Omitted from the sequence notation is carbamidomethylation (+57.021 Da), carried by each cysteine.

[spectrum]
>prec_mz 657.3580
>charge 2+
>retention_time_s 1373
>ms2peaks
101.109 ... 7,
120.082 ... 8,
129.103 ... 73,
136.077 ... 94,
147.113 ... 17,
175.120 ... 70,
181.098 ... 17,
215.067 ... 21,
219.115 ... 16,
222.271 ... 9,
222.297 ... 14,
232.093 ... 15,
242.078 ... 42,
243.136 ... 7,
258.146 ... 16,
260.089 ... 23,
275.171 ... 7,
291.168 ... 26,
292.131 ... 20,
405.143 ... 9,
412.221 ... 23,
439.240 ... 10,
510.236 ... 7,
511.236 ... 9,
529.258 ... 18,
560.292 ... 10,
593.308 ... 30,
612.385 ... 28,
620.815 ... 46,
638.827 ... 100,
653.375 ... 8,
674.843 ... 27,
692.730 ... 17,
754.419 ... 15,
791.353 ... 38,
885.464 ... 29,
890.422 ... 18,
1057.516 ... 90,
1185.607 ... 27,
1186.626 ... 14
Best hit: KKGDMTHELVR 0.90
Calculated monoisotopic mass: 1312.6922 Da
Bond coverage: 6 of 10
Source protein: Tensin-1 (TNS1, Q9HBL0)
Taxon: Homo sapiens
What each peak is: 101.109 [a1], 175.120 [y1], 405.143 [int(GDMT)], 412.221 [b4-NH3], 529.258 [y9++], 560.292 [b5], 593.308 [y10++], 653.375 [y5], 754.419 [y6], 885.464 [y7], 1057.516 [y9], 1185.607 [y10]

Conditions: Sampled organism(s): Homo sapiens. Recorded for this sample: material: liver tissue; method: LC-MS/MS, Q Exactive HF. Ions fragmented via HCD.